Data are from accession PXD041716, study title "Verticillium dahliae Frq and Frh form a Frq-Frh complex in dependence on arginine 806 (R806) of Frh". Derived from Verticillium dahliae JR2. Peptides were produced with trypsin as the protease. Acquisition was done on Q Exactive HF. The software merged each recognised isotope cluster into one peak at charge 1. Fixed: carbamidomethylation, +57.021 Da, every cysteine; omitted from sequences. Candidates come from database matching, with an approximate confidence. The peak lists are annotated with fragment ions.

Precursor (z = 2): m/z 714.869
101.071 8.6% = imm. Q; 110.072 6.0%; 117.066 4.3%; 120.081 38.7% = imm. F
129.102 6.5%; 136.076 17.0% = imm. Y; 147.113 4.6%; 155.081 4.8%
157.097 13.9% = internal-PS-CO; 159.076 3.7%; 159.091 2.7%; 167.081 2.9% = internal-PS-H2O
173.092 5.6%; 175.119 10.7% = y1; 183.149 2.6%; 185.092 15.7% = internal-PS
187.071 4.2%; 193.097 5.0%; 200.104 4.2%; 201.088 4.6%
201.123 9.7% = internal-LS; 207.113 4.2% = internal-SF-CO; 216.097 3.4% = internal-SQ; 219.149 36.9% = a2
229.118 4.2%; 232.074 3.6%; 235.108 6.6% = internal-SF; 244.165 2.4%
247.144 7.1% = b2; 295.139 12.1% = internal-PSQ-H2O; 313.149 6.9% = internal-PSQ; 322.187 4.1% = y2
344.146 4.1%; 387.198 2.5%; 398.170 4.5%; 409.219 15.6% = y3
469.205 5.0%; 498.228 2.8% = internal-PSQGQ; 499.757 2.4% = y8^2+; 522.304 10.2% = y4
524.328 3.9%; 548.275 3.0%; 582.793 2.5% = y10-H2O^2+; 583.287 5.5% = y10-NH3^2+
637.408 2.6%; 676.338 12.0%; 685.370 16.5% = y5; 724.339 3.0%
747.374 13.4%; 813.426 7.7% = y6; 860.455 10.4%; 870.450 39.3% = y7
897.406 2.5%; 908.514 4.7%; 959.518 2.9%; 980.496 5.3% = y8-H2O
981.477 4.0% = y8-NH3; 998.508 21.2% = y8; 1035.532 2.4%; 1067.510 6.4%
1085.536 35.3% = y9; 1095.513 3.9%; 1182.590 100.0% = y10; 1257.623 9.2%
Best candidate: FVPSQGQYLSFR - 99%
Monoisotopic mass: 1427.7197 Da; Matched intensity: 74%; Backbone bonds with an ion: 10 of 11; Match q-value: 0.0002; Observed mass: 1427.723 Da; Residues the ladder does not order: F1-V2